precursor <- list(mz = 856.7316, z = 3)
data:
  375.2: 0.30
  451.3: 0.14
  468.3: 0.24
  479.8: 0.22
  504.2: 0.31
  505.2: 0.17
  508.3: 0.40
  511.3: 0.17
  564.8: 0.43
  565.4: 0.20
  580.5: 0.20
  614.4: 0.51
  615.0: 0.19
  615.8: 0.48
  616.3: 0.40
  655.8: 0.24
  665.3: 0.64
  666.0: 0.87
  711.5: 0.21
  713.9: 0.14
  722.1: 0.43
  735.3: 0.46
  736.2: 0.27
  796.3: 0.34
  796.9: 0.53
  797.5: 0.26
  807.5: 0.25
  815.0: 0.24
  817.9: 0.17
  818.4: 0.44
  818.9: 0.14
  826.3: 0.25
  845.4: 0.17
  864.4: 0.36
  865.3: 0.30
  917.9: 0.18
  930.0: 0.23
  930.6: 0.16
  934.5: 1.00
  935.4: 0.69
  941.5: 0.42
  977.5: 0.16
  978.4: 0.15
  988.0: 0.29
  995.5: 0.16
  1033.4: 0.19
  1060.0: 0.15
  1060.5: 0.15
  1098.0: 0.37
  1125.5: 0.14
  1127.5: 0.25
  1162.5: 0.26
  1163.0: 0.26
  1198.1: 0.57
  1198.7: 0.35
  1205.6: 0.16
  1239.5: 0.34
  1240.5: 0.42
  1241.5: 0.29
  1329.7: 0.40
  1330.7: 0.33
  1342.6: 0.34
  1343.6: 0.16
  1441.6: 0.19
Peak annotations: y3 +EAR (375.2), y4 +E (504.2), y6 +C[Carbamidomethyl]A (735.3), y7 +E (864.4), y8 +L (977.5), y10 +DF (1239.5), y14^2+ (818.4), b1 +[TMTpro]-Y (468.3), b5 (934.5), b7^2+ +PQ (580.5), b9 +AV (1329.7), b9^2+ (665.3), b11^2+ +DF (796.3), b15^2+ (1033.4), b17^2+ +EE (1162.5), b10-18^2+ (713.9), y6 isotope (736.2), b5 isotope (935.4), b9 isotope (1330.7)
Match: [TMTpro]-YYSSEPQAVDFLEC[Carbamidomethyl]AEEAR
Probability: 0.90
Modifications: a TMTpro tag on the N-terminus and carbamidomethylation on C14 | Formula: C106[13C]7H167N25[15N]2O39S | Calculated monoisotopic mass: 2567.1811 Da | Precursor mass error: -3.2 ppm | Intensity explained: 36% | Backbone bonds with an ion: 10 of 18 | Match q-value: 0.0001 | Protein match: Plasminogen activator inhibitor 2 (SERPINB2, P05120) | Protein positions: 148-166 | Measured neutral mass: 2567.173 Da | Order not fixed by the main ion series: Y2-E5, P6-Q7, A8-V9, D10-F11, C14-A15, A18-R19

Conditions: The specimen is from Homo sapiens. Sample details: material: cultured cells; mixed conditions: mesothelioma patient-derived cell lines 7T, 8T, 13T and healthy primary control cells. The digestion used trypsin. Mass spectrometer: Orbitrap Fusion Lumos. Fragmentation method: CID. The fragment scans are low resolution (about ±0.5 m/z).